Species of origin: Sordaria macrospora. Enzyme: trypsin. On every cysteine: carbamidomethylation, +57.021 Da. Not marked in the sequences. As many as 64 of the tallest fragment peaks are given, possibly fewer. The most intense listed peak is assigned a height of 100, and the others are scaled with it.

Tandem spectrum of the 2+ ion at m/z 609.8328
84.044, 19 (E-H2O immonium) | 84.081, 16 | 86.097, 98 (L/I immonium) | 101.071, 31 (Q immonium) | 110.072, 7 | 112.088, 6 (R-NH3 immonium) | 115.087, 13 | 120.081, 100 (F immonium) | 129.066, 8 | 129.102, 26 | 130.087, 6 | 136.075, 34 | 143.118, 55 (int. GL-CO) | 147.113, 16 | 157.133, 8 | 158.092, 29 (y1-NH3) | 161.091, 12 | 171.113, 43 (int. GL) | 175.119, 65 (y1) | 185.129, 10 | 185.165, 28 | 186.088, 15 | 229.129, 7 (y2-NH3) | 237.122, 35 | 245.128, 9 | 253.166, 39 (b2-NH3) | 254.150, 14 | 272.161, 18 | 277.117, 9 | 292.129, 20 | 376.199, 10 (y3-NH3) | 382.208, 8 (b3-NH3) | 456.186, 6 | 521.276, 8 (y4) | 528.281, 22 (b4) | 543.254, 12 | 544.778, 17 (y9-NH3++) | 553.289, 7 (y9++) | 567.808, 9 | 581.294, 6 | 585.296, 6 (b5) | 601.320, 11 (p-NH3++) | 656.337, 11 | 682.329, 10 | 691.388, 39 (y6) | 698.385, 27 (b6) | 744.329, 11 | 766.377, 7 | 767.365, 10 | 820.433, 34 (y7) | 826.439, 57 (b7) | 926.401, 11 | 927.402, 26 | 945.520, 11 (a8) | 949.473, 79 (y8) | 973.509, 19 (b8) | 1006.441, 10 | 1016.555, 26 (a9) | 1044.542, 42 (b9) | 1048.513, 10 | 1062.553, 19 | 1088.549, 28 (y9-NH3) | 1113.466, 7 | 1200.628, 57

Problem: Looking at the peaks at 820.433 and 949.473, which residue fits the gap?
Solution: The distance between the peaks is 129.040, which fits the residue mass of glutamate (E), 129.043.

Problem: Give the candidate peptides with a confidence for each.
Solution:
1. IREEGLQFAR 0.99

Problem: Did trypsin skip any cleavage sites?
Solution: Number missed: 1, directly after R2.

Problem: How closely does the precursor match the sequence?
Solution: Compared with the calculated m/z (609.8331), the error amounts to -0.5 ppm.

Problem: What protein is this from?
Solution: Mediator of RNA polymerase II transcription subunit 9 (MED9, A0A8S9A2N8), residues 158 to 167.

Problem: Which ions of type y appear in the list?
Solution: y1, y4, y6, y7, y8 and y9.